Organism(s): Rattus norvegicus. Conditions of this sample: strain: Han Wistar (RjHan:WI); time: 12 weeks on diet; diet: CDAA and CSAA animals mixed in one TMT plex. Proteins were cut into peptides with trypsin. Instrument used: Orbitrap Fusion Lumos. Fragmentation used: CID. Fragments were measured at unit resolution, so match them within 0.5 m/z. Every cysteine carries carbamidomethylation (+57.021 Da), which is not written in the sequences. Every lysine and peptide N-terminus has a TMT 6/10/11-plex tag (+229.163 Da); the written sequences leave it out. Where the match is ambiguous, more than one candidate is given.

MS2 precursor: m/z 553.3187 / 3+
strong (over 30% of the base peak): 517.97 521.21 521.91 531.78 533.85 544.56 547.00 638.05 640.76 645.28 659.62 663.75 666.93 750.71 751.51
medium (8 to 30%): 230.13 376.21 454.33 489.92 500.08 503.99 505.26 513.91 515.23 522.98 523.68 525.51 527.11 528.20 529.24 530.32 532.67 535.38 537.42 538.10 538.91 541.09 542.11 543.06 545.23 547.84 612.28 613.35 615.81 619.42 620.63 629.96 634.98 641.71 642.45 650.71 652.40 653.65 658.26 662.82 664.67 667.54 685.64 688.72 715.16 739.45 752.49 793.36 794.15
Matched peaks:
ion	m/z
y3	652.40
b6^2	503.99
y1 or y4^2	376.21
y2	505.26
b5^2	454.33
Ranked matches:
#1 NRYFPVFEK: 99%
Chemical formula: C74[13C]8H122N16[15N]2O18
Theoretical neutral mass: 1656.9394 Da
Precursor error: -3.1 ppm
Matched intensity: 7%
Cleavages seen: 3 of 8
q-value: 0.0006
Measured neutral mass: 1656.934 Da
Order taken from the database: N1-P5, E8-K9